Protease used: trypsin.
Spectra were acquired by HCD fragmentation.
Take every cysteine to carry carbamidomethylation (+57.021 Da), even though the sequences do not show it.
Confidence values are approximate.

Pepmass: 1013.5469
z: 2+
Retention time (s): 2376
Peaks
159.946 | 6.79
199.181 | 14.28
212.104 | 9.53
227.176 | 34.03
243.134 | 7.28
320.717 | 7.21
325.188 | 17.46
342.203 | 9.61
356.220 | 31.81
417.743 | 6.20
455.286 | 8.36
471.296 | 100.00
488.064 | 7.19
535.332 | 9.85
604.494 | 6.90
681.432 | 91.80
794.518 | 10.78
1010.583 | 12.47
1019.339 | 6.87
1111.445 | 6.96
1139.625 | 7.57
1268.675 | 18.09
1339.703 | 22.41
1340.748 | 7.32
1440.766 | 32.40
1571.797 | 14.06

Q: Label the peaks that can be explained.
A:
* 471.296 = y4
* 681.432 = y6 +PL
* 794.518 = y7 +I
* 1010.583 = y9 +DT
* 1139.625 = y10 +E
* 1268.675 = y11 +E
* 1339.703 = y12 +A
* 1440.766 = y13 +T
* 1571.797 = y14 +M
* 227.176 = b2 +IL
* 356.220 = b3 +E
* 455.286 = b4 +V
* 199.181 = a2
* 212.104 = int(PN)
* 243.134 = int(LE)
* 325.188 = int(LPN)
* 342.203 = int(LEV)

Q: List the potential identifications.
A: ILEVMTAEEDTIPLPNIK
Conf.: 0.99